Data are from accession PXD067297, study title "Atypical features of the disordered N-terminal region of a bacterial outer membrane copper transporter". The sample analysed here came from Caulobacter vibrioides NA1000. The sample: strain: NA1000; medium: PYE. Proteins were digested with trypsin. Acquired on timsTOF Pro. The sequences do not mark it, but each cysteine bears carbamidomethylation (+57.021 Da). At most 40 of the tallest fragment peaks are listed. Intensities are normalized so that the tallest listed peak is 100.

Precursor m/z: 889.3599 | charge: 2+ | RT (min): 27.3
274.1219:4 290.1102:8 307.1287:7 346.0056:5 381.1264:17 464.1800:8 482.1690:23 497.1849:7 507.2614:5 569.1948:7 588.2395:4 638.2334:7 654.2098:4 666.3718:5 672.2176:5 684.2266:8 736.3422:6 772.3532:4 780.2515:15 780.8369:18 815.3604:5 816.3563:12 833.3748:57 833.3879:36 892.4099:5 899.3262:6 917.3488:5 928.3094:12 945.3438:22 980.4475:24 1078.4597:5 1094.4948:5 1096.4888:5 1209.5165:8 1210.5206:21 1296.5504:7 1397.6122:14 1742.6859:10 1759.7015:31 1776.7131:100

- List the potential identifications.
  {"GCYTSDNFPNDSLCK": "near certain, 99%"}

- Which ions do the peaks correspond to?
  507.26 = y4, 736.34 = y6 +ND, 833.39 = y7 +P, 980.45 = y8 +F, 1094.49 = y9 +N, 1209.52 = y10 +D, 1296.55 = y11 +S, 1397.61 = y12 +T, 780.84 = y13++ +Y, 381.13 = b3 +GCY, 482.17 = b4 +T, 569.19 = b5 +S, 684.23 = b6 +D, 945.34 = b8 +NF, 815.36 = y7-H2O, 816.36 = y7-NH3, 780.25 = b7-H2O, 928.31 = b8-NH3, 917.35 = a8, 274.12 = internal LC, 464.18 = internal SDNF

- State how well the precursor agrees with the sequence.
  Expected m/z 889.3614; deviation -1.7 ppm.

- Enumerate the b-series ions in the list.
  b3, b4, b5, b6 and b8.

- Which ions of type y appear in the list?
  y4, y6, y7, y8, y9, y10, y11, y12 and y13.